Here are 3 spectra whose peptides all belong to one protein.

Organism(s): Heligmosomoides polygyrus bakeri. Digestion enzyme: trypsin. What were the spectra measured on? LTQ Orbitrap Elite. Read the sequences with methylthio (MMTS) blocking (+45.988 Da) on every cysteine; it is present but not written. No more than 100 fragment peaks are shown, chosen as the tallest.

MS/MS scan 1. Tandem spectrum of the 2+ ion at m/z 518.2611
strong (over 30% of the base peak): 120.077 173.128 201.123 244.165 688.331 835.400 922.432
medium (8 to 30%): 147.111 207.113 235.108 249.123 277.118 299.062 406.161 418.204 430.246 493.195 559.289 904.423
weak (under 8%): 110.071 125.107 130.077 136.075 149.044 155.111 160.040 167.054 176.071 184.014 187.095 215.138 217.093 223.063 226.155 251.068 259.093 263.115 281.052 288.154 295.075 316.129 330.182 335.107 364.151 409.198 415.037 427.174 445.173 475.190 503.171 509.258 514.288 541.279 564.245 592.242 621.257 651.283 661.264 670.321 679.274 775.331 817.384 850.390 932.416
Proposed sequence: LSFEEWPK
Assignment confidence: 0.99
Assigned peaks: 922.43 y7 | 835.40 y6 | 244.17 y2 | 173.13 a2 | 688.33 y5 | 201.12 b2 | 559.29 y4 | 430.25 y3 | 406.16 internal-FEE | 418.20 y6^2+ | 235.11 internal-SF | 493.20 internal-SFEE | 207.11 internal-SF-28 | 277.12 internal-FE | 147.11 y1 | 249.12 internal-FE-28 | 904.42 y7-18 | 226.16 y2-18 | 330.18 b3-18 | 670.32 y5-18 | 592.24 internal-FEEW | 364.15 internal-SFE | 541.28 y4-18 | 259.09 internal-EE | 445.17 internal-EEW | 316.13 internal-EW | 409.20 y6-18^2+ | 509.26 prec-18^2+ | 817.38 y6-18

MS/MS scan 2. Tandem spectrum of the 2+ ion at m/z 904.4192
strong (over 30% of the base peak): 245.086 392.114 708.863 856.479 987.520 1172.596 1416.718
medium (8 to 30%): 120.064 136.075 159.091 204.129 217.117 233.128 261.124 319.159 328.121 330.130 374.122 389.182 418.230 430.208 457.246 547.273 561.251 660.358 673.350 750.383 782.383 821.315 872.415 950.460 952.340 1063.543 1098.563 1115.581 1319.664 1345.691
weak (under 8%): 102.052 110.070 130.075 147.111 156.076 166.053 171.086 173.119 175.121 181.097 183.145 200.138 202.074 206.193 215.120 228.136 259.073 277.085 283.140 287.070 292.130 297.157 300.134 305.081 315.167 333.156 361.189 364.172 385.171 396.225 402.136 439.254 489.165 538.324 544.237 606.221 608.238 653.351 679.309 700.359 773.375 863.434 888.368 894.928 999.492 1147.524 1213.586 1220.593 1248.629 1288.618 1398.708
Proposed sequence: DEM(ox)PFGQMPVLEVDGK
Assignment confidence: 0.99
Assigned peaks: 1416.72 y13 | 856.48 y8 | 708.86 y13^2+ | 392.11 b3 | 1172.60 y11 | 987.52 y9 | 872.42 prec-64^2+ | 319.16 y3 | 782.38 y14^2+ | 418.23 y4 | 547.27 y5 | 660.36 y6 | 430.21 internal-PFGQ | 1319.66 y12 | 1115.58 y10 | 750.38 y14-64^2+ | 1098.56 y10-17 | 561.25 internal-PFGQM | 821.32 b7 | 1398.71 y13-18 | 147.11 y1 | 773.38 y14-18^2+ | 653.35 internal-PVLEVD | 700.36 y13-17^2+ | 277.09 internal-EM(ox) | 538.32 internal-PVLEV | 489.17 b4 | 439.25 internal-PVLE | 333.16 internal-FGQ | 259.07 internal-EM(ox)-18

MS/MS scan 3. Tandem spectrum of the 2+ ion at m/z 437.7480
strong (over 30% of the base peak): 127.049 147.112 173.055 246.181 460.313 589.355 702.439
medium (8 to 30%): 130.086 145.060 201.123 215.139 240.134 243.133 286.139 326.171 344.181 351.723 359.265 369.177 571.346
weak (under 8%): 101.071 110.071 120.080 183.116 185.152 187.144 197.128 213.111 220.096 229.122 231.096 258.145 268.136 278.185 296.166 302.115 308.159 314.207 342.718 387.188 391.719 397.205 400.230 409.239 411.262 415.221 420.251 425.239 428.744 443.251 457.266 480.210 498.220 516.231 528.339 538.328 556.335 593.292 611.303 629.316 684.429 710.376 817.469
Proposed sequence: GDLETLVK
Assignment confidence: 0.99
Assigned peaks: 589.36 y5 | 702.44 y6 | 460.31 y4 | 173.06 b2 | 147.11 y1 | 246.18 y2 | 145.06 a2 | 571.35 y5-18 | 344.18 internal-LET | 351.72 y6^2+ | 215.14 internal-TL | 243.13 internal-LE | 326.17 internal-LET-18 | 130.09 y1-17 | 359.27 y3 | 286.14 b3 | 428.74 prec-18^2+ | 457.27 internal-LETL | 342.72 y6-18^2+ | 443.25 internal-ETLV | 684.43 y6-18 | 314.21 internal-TLV | 498.22 b5-18 | 611.30 b6-18 | 187.14 internal-TL-28 | 258.15 a3 | 231.10 internal-ET | 516.23 b5 | 629.32 b6 | 197.13 internal-TL-18 | 409.24 y7^2+ | 710.38 b7-18 | 817.47 y7 | 400.23 y7-18^2+

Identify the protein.
GST N-terminal domain-containing protein (HPBE_LOCUS19798, A0A183GCB3).

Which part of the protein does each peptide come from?
LSFEEWPK (39-46), DEMPFGQMPVLEVDGK (49-64), GDLETLVK (120-127).

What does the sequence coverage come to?
The protein has 184 residues and they cover 32 of them (17%).